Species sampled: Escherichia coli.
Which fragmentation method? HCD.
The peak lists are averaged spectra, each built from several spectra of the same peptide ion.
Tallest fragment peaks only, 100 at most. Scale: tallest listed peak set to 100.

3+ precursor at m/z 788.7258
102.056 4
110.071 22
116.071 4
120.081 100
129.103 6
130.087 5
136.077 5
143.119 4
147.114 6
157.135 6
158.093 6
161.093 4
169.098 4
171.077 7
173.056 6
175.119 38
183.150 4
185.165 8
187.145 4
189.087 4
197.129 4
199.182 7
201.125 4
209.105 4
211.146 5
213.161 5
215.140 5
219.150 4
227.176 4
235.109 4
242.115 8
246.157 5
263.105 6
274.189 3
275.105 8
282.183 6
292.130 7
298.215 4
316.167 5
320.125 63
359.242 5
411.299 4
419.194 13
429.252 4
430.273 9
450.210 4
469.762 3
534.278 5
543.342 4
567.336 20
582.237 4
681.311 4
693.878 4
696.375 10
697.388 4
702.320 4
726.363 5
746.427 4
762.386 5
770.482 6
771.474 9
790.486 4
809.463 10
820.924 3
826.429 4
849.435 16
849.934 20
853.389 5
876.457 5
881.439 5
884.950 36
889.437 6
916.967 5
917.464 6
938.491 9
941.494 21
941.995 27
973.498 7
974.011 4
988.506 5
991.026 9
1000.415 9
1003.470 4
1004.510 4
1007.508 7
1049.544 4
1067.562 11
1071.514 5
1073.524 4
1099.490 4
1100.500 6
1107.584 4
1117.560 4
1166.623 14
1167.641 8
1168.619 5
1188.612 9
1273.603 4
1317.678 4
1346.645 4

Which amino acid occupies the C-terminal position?
Arginine, i.e. R.

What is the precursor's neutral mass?
Subtract 1.00728 from the m/z and multiply the result by 3: 2363.156 Da.

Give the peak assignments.
y_1 = 175.119, y_2 = 246.157, y_3 = 359.242, y_4 = 430.273, y_5 = 567.336, y_6 = 696.375, y_7 = 809.463, y_8 = 938.491, y_8++ = 469.762, y_10 = 1188.612, y_12++ = 693.878, y_17++ = 881.439, y_18++ = 916.967, y_19++ = 973.498, b_2 = 173.056, b_3 = 320.125, b_4 = 419.194, b_20++ = 1003.470, y_1-NH3 = 158.093, y_9-H2O = 1071.514, y_17-CH4SO++ = 849.435, y_18-CH4SO++ = 884.950, y_19-CH4SO++ = 941.494, a_3 = 292.130, int VI-CO = 185.165, int HA = 209.105, int VI = 213.161, int VVV = 298.215, immonium E = 102.056, immonium H = 110.071, immonium F = 120.081, y_6 iso1 = 697.388, y_17-CH4SO++ iso1 = 849.934, y_18++ iso1 = 917.464, y_19-CH4SO++ iso1 = 941.995, y_19++ iso1 = 974.011

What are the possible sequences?
DGFVIAGGGGM[Oxidation]VVVEELEHALAR with a sodium ion in place of a proton (+21.982 Da); the site is not settled (confidence 99%)

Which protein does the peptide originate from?
3-oxoacyl-[acyl-carrier-protein] synthase 1 (fabB, P0A953), residues 227 to 249.